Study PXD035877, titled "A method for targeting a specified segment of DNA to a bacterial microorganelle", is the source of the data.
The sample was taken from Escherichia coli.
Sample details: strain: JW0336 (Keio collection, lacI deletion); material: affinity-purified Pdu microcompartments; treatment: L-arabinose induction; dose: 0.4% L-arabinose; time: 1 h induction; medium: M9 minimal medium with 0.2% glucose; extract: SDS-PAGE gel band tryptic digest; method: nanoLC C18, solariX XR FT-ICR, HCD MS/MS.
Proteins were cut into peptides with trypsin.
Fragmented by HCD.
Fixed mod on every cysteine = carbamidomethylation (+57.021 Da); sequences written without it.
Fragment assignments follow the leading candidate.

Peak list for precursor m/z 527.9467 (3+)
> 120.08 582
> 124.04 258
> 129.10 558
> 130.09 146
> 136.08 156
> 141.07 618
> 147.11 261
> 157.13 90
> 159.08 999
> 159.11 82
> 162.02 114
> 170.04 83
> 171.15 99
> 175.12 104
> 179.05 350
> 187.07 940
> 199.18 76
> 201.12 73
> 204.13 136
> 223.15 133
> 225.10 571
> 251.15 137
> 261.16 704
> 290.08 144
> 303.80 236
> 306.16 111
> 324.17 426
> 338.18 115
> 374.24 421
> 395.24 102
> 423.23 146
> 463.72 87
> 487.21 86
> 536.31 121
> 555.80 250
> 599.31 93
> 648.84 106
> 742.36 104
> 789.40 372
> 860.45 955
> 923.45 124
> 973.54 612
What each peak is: y1-H2O (129.10); y1-NH3 (130.09); y1 (147.11); a2 (159.08); b2 (187.07); y2 (204.13); internal HI-CO (223.15); internal SH (225.10); internal HI (251.15); y3 (261.16); internal VSH-H2O (306.16); internal VSH (324.17); internal SHI (338.18); y4 (374.24); internal VVSH (423.23); y11++ (555.80); y12++ (599.31); y13++ (648.84); y8 (789.40); y9 (860.45); y10 (973.54)
Top hit: GEVVSHIASDNVLGGK (confidence 99%)
Calculated monoisotopic mass: 1580.8158 Da
Error: +1.5 ppm
Bonds covered: 11 of 15
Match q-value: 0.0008
Protein's organism: Escherichia coli
Neutral mass: 1580.818 Da